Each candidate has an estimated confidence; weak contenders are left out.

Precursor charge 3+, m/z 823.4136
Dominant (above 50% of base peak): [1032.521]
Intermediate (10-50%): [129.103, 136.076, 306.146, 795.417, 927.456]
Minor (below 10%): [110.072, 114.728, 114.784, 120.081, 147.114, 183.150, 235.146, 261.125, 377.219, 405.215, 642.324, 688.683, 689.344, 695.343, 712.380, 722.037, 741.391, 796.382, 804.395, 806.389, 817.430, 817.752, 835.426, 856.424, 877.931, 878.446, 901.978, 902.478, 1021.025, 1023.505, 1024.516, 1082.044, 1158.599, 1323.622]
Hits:
  AAYVPIPDRVEYTHDVQGFYK - 0.90
PTMs: none
Formula: C115H166N28O33
Precursor error: +0.7 ppm
Bond coverage: 7 of 20
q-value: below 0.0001
Protein match: Transcriptional regulator Spx (DEACI_1694, A0A8S0WRF1)
Protein positions: 172-192
Species: Acididesulfobacillus acetoxydans
Observed mass: 2467.219 Da
Stretches of unproven order: A1-Y3, P5-I6, P7-H14, Q17-Y20
Fragment matches:
147.114  y1
642.324  y5
741.391  y6
856.424  y7
927.456  y15++
1032.521  y17++
1082.044  y18++
306.146  b3
405.215  b4
129.103  y1-H2O
1023.505  y17-H2O++
377.219  a4
817.752  parent-NH3+++
110.072  imm. H
120.081  imm. F
136.076  imm. Y

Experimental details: organism=Acididesulfobacillus acetoxydans. Cleavage enzyme: trypsin. Acquisition details: instrument Orbitrap Exploris 480, fragmentation HCD.